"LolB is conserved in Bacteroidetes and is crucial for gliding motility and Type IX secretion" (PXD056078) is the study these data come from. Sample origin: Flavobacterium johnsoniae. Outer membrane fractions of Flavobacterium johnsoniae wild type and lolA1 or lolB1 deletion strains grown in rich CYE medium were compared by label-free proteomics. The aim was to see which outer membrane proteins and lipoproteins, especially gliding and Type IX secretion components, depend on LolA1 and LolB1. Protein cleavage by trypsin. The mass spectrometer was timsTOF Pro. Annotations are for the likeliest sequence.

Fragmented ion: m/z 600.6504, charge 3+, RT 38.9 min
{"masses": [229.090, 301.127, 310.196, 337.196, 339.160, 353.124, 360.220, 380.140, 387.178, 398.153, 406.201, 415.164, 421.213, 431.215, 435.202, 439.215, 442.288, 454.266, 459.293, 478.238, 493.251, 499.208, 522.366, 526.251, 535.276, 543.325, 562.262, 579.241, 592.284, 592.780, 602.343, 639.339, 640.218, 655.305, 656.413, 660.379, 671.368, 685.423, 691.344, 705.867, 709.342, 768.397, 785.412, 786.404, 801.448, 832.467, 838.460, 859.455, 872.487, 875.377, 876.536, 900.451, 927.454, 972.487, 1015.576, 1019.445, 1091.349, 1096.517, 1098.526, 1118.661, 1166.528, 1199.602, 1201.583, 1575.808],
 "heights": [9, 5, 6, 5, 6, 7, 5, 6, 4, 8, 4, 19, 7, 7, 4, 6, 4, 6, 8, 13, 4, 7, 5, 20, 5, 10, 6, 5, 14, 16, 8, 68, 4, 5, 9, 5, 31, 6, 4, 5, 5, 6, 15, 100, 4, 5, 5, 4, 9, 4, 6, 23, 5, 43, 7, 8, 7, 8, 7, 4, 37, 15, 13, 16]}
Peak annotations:
y7 671.37
y9 900.45
y8 785.41
y5 459.29
y11-NH3 1098.53
b6 685.42
y8-NH3 768.40
y4 360.22
Best candidate: VIYPVLNTDNPDVGVGK, high, 90%
Modified residues: none | Elemental formula: C81H130N20O26 | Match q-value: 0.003 | Protein: RagB/SusD domain protein (Fjoh_2044, A5FI96) | Order taken from the database: V1-L6, N7-T8, P11-D12, G14-K17